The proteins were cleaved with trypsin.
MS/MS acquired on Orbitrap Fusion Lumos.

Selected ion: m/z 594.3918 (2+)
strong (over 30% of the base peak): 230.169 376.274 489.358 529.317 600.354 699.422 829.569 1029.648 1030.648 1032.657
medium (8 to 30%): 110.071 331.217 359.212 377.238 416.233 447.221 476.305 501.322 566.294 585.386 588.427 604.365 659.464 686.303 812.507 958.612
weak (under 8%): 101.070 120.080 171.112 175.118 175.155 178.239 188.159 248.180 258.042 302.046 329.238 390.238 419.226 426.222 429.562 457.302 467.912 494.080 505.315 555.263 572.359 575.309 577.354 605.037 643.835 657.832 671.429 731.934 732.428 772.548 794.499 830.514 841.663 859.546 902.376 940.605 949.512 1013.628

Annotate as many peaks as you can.
171.112 int(GL) | 230.169 cleaved tag | 331.217 a1 | 359.212 b1 | 376.274 y1 | 416.233 b2 | 489.358 y2 | 501.322 a3 | 529.317 b3 | 572.359 a4 | 585.386 precursor-H2O^2 | 588.427 y3 | 600.354 b4 | 659.464 y4 | 671.429 a5 | 699.422 b5 | 772.548 y5 | 794.499 b6-H2O | 812.507 b6 | 829.569 y6

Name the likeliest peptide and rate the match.
* [+229.1629]-EGLAVLK[+229.1629] [near certain]

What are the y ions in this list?
y1, y2, y3, y4, y5 and y6.